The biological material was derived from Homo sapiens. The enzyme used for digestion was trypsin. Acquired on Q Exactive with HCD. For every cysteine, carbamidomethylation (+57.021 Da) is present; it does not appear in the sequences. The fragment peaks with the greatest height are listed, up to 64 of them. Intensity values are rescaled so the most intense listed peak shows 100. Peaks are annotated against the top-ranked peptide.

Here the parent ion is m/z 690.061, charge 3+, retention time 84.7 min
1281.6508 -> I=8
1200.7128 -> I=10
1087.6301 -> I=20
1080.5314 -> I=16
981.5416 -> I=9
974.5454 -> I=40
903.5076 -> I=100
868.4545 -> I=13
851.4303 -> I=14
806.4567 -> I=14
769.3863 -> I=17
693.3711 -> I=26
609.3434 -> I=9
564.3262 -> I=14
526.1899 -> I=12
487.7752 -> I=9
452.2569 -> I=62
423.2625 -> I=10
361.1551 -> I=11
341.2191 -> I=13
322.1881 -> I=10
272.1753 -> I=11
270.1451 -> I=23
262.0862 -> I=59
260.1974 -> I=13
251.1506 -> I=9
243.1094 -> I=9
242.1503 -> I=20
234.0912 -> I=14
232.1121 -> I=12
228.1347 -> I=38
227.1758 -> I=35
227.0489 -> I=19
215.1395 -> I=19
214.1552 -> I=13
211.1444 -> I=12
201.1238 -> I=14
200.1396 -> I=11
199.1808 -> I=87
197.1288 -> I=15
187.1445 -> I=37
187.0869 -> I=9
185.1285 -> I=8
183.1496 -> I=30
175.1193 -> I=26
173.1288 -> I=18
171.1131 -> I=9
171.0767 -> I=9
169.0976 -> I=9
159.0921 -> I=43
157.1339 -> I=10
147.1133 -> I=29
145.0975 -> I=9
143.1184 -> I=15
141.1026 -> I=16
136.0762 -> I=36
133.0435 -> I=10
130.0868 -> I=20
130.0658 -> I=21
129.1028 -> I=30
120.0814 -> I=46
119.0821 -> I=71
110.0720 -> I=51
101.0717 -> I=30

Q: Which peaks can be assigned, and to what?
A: y1 +R 175.1193 | y2 +F 322.1881 | y3 +K(+114.04) 564.3262 | y4 +E 693.3711 | y5 +L 806.4567 | y6 +P 903.5076 | y6(2+) 452.2569 | y7 +A 974.5454 | y7(2+) 487.7752 | y8 +I 1087.6301 | y9 +L 1200.7128 | b2 +LI 227.1758 | b7 769.3863 | b8 +V 868.4545 | b9 +L 981.5416 | b8-17 851.4303 | a2 199.1808 | imm(Q) 101.0717 | imm(F) 120.0814

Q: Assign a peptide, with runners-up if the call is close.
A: LIQNANDVLIAPLEK(+114.04)FR (confidence 90%)

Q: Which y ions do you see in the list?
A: y1, y2, y3, y4, y5, y6, y7, y8 and y9.

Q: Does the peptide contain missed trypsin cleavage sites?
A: No missed cleavages.

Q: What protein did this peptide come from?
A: Rho GTPase-activating protein 42 (ARHGAP42, A6NI28), residues 104 to 120.